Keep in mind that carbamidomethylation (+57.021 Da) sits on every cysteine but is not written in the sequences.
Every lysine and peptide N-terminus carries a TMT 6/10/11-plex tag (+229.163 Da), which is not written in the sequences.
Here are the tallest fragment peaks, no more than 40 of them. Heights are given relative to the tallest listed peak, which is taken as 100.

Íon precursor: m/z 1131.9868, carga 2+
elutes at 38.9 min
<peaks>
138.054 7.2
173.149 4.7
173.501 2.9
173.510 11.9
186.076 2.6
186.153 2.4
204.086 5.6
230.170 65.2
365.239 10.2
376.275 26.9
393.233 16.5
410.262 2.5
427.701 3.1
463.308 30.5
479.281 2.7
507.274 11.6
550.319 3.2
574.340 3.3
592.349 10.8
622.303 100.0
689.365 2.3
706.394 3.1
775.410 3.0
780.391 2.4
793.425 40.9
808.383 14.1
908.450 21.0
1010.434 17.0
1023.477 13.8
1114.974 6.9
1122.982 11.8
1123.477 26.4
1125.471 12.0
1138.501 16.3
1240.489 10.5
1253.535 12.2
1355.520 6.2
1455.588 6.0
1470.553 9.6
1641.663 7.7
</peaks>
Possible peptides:
* YNDWSDDDDDSNESK | 99%
PTMs: only the fixed ones
Calculated monoisotopic mass: 2261.9602 Da
Error: -0.5 ppm
Intensity explained: 91%
Protein match: Armadillo repeat-containing X-linked protein 3 (ARMCX3, Q9UH62)
Location: 57-71
Annotated peaks:
- tag ion, 230.17
- a1+, 365.24
- y1+, 376.28
- b1+, 393.23
- y2+, 463.31
- a2+, 479.28
- b2+, 507.27
- y3-H2O+, 574.34
- y3+, 592.35
- b3+, 622.30
- y4-NH3+, 689.37
- y4+, 706.39
- y5-H2O+, 775.41
- a4+, 780.39
- y5+, 793.43
- b4+, 808.38
- y6+, 908.45
- b6+, 1010.43
- y7+, 1023.48
- prec-H2O++, 1122.98
- prec-NH3++, 1123.48
- b7+, 1125.47
- y8+, 1138.50
- b8+, 1240.49
- y9+, 1253.54
- b9+, 1355.52
- y11+, 1455.59
- b10+, 1470.55
- y12+, 1641.66

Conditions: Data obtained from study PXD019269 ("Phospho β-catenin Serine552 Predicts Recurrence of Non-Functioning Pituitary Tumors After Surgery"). The sample derives from Homo sapiens. Recorded for this sample: material: pituitary tumour tissue; clinical group: non-functioning pituitary tumour; extract: TiO2 phosphopeptide enrichment; tmt channels: non-invasive/non-recurrent (126), invasive (127, 129), recurrent (130); fraction: bRPLC fraction 7. The proteins had been digested by trypsin. Spectra from LTQ Orbitrap, fragmentation method HCD.